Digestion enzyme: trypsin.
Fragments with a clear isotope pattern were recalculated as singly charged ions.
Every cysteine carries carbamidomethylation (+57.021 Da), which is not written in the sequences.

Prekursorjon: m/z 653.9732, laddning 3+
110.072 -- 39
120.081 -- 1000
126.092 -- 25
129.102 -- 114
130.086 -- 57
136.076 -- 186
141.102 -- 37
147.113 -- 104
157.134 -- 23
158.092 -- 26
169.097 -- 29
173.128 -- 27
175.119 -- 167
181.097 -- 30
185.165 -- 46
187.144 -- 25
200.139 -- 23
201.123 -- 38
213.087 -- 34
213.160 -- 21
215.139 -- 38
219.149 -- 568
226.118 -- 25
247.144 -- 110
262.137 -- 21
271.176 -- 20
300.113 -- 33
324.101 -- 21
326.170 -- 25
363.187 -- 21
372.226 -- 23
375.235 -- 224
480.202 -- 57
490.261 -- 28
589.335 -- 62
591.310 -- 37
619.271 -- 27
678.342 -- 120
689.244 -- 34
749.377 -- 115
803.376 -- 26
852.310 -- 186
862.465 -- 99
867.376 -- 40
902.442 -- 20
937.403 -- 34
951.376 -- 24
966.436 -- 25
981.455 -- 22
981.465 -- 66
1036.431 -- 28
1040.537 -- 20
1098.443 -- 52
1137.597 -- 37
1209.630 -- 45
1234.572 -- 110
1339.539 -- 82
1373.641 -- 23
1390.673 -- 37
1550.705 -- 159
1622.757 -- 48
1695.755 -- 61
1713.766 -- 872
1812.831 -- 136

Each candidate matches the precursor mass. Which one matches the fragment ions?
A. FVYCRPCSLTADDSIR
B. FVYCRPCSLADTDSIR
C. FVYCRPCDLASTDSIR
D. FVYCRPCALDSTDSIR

C: FVYCRPCDLASTDSIR. Per candidate, the matched b and y ions number 9 for A, 10 for B, 14 for C and 11 for D.

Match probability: 0.99
Peak labels:
ion	m/z
imm. F	120.081
imm. Y	136.076
y1-NH3	158.092
int SI-CO	173.128
y1	175.119
int SI	201.123
a2	219.149
b2	247.144
y2-NH3	271.176
int YC	324.101
y3	375.235
int YCR	480.202
y4	490.261
y5	591.310
y6	678.342
y7	749.377
y8	862.465
b8	1098.443
y11	1234.572
y12-NH3	1373.641
y12	1390.673
y13	1550.705
y14-H2O	1695.755
y14	1713.766
y15	1812.831